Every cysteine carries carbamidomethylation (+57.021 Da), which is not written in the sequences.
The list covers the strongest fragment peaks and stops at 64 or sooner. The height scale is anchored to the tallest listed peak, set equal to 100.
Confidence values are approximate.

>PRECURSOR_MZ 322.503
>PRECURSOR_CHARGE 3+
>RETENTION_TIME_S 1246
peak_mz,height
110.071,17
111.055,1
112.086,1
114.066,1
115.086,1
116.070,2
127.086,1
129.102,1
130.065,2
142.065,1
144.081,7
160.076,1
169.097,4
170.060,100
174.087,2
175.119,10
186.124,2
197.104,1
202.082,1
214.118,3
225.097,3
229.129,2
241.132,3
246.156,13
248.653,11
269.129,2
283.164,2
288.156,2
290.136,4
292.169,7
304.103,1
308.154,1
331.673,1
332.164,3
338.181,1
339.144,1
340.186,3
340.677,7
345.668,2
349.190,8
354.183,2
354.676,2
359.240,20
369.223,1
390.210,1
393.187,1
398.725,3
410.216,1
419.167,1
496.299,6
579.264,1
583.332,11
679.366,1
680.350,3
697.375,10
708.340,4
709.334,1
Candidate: unassigned

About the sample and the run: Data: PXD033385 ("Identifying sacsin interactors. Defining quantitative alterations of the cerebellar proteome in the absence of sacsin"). Organisms in this study: Homo sapiens and Mus musculus. Recorded for this sample: strain: C57BL/6; material: cerebellum; genotype: wild type; extract: whole tissue lysate (8 M urea); method: Orbitrap Exploris 480. Proteolysis: trypsin. Ions fragmented via HCD.